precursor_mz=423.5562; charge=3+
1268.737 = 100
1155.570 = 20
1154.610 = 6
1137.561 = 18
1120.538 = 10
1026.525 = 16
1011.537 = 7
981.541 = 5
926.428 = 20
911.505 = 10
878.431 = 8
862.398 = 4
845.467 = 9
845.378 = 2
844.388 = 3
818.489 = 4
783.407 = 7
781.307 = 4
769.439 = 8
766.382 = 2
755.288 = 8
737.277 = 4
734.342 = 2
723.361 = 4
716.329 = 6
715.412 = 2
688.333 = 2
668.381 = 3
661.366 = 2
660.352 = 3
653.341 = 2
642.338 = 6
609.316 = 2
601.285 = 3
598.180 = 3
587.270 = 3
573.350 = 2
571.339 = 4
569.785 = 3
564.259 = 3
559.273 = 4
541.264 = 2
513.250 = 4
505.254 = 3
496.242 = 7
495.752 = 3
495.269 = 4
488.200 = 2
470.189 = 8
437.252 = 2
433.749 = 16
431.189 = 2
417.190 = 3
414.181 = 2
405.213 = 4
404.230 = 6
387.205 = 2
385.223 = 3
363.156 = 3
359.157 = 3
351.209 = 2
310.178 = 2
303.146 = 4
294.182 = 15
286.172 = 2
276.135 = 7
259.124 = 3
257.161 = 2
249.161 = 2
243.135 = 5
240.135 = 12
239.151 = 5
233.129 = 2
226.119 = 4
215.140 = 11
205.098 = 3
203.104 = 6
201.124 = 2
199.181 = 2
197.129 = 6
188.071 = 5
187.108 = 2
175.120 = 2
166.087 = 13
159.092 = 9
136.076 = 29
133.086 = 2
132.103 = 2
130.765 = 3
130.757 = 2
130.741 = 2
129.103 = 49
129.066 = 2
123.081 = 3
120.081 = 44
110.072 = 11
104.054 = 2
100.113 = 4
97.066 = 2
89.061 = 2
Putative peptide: IEDKDVFQKF, firm
PTMs: none | Precursor error: +1.5 ppm | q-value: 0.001 | From protein: Cullin-1 (CUL1, Q13616)
Fragment annotation: 120.081 is immonium F | 1155.570 is y9 | 1137.561 is y9-H2O | 1026.525 is y8 | 294.182 is y2 | 166.087 is y1 | 215.140 is a2 | 911.505 is y7 | 783.407 is y6 | 404.230 is y3-H2O | 243.135 is b2 | 405.213 is y3-NH3 | 668.381 is y5 | 359.157 is int. DKD | 601.285 is b5 | 505.254 is y8-NH3++ | 488.200 is int. EDKD | 766.382 is y6-NH3

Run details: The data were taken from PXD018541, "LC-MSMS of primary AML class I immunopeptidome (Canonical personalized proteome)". Biological source: Homo sapiens. Sample conditions: material: xenograft tumor from NSG mouse; clinical group: acute myeloid leukemia; extract: MHC class I peptides. These peptides were analyzed without prior protease digestion. Recorded on Q Exactive HF.